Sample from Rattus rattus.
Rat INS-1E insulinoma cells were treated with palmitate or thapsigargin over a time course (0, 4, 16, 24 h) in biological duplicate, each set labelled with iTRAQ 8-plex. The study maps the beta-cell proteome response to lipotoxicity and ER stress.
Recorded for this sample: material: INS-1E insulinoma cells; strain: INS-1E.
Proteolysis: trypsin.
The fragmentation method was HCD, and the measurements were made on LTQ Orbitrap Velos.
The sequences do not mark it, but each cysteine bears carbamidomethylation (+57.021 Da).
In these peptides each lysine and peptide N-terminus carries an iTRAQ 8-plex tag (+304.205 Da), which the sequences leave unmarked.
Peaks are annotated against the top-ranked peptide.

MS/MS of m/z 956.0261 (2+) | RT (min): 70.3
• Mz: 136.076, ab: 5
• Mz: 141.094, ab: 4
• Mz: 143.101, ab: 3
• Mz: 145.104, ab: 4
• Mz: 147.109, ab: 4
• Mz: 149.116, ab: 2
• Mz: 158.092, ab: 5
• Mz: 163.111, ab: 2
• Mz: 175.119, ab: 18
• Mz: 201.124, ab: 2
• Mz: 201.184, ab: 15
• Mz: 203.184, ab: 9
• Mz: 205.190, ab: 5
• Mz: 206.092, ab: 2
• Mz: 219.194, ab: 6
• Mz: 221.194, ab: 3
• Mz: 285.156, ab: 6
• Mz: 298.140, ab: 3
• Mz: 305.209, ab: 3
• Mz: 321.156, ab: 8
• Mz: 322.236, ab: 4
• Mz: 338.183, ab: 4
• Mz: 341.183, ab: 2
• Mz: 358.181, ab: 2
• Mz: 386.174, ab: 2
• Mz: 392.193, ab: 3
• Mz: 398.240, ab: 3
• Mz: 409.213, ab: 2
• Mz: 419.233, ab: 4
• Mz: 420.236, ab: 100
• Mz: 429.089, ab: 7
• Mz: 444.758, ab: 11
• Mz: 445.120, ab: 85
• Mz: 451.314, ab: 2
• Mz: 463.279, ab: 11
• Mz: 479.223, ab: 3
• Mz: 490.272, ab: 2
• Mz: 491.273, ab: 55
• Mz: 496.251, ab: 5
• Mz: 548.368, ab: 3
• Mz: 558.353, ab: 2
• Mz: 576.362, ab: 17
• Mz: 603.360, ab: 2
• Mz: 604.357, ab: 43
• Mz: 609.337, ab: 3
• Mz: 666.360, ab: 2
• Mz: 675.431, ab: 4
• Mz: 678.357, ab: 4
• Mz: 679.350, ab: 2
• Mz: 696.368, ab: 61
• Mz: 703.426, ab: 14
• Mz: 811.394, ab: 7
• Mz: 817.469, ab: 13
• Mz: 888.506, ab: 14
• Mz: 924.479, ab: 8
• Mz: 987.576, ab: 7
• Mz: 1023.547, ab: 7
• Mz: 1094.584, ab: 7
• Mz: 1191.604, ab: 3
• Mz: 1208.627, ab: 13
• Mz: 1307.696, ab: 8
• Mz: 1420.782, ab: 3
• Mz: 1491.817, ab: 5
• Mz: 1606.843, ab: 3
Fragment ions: y(1) +R at 175.119, y(2) +Y at 338.183, y(4) +SA at 496.251, y(5) +L at 609.337, y(6) +S at 696.368, y(7) +D at 811.394, y(8) +I at 924.479, y(9) +V at 1023.547, y(10) +A at 1094.584, y(11) +N at 1208.627, y(12) +V at 1307.696, y(13) +L at 1420.782, y(14) +A at 1491.817, b(1) +D at 420.236, b(2) +A at 491.273, b(3) +L at 604.357, b(4) +V at 703.426, b(5) +N at 817.469, b(6) +A at 888.506, b(7) +V at 987.576, y(1)-NH3 at 158.092, y(2)-NH3 at 321.156, y(3)-NH3 at 392.193, y(4)-NH3 at 479.223, y(6)-H2O at 678.357, y(11)-NH3 at 1191.604, a(2) at 463.279, a(3) at 576.362, a(4) at 675.431, internal-SL at 201.124, internal-VNA at 285.156, internal-ALVN at 398.240, imm Y at 136.076, intact tag at 305.209, y(6)-H2O 13C at 679.350
Match: DALVNAVIDSLSAYR (confidence 99%)
PTMs: only the fixed ones | Formula: C77[13C]7H139N22[15N]O27 | Calculated mass: 1910.0416 Da | Precursor error: -2.1 ppm | Explained intensity: 70% | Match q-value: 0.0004 | Precursor neutral mass: 1910.038 Da